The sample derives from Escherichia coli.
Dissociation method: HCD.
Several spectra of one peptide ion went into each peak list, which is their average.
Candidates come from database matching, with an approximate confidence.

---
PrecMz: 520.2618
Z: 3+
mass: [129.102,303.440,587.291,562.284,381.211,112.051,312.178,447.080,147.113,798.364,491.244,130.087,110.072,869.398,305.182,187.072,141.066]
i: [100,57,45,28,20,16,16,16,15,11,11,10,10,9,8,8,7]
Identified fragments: 147.113 -> y1 +K, 305.182 -> y3 +SA, 491.244 -> y5 +AD, 562.284 -> y6 +A, 381.211 -> y8(2+) +AK, 587.291 -> y12(2+), 187.072 -> b2 +AD, 798.364 -> b8, 869.398 -> b9 +A, 129.102 -> y1-H2O, 130.087 -> y1-NH3
Top candidate: ADAKPEADAKAADSAK, 99%
Calculated mass: 1557.7635 Da | Bonds covered: 8 of 15 | From protein: FKBP-type peptidyl-prolyl cis-trans isomerase FkpA (fkpA, P45523) | Location: 254-269 | Organism: Escherichia coli